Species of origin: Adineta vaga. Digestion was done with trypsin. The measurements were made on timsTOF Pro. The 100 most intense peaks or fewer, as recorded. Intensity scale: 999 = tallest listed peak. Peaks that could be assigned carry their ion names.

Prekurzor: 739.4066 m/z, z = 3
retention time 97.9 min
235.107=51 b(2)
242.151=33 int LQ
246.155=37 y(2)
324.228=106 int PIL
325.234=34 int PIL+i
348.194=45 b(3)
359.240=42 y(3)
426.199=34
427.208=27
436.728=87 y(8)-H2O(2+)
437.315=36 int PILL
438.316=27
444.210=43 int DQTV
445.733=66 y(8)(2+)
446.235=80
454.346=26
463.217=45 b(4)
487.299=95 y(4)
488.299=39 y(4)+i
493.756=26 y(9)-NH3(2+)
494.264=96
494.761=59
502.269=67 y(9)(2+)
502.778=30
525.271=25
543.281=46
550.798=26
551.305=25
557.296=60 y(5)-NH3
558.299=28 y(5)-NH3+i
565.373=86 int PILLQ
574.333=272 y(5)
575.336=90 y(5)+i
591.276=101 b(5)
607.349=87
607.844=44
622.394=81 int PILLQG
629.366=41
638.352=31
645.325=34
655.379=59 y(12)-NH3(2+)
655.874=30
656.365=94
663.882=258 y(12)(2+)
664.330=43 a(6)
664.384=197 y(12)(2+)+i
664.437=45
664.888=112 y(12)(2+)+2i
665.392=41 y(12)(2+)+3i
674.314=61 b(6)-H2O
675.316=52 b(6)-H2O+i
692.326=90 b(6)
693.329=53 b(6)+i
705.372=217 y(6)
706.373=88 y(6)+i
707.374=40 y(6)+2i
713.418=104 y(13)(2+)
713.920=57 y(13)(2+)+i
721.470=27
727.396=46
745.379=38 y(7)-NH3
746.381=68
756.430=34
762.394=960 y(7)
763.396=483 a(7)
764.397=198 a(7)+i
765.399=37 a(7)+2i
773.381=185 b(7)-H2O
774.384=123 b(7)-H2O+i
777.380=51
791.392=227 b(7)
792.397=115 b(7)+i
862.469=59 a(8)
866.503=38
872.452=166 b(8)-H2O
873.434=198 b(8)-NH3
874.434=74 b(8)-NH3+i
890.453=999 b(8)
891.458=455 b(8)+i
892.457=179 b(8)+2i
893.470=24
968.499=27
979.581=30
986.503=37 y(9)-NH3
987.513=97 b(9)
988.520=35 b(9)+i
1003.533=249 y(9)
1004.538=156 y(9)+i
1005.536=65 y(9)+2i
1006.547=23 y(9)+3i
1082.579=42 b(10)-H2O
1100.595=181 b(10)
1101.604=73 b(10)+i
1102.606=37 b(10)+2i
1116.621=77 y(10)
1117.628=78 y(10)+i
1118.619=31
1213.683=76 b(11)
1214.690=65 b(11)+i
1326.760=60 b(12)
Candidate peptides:
1. AYLDQTVVPILLQGMSQLAR (50%)
2. AYLDQTVVPILLQGMSQIAR (50%)
Measured neutral mass: 2215.198 Da